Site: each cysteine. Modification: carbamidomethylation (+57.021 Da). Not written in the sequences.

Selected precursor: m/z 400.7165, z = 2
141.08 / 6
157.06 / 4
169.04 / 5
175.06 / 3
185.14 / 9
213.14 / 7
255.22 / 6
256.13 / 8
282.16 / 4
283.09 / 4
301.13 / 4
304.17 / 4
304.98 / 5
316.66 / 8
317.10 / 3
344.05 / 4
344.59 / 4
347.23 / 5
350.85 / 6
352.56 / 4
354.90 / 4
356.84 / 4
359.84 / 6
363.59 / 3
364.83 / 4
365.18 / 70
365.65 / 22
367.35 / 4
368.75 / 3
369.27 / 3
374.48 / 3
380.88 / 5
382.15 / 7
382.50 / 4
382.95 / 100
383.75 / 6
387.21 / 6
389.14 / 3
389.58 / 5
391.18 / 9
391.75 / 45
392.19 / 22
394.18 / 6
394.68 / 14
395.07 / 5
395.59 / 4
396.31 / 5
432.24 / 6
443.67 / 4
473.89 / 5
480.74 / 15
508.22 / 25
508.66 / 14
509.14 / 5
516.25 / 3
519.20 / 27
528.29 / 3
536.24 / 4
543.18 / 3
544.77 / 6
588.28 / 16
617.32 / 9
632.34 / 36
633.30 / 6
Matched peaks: y1 (175.06), y2 (304.17), y3 (432.24), y4 (519.20), y5 (632.34), y5++ (316.66), y6++ (365.18), b2 (169.04), b3 (282.16), b4 (369.27), a2 (141.08), precursor-H2O++ (391.75), y5 M+1 (633.30)
Best match: APLSQER
Assignment confidence: 99%
Alternative assignments: nothing close
Modifications: none
Chemical formula: C33H57N11O12
Theoretical neutral mass: 799.4188 Da
Precursor mass error: -0.5 ppm
Share of listed intensity explained: 34%
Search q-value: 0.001
Protein: Basigin (Bsg, P18572)
Protein positions: 28-34

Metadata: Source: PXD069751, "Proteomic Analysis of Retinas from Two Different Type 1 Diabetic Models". Organism(s): Mus musculus. Sample conditions: material: retina. The digestion used trypsin. Fragmentation by CID; spectra measured on Orbitrap Eclipse. Fragment tolerance: 0.5 m/z.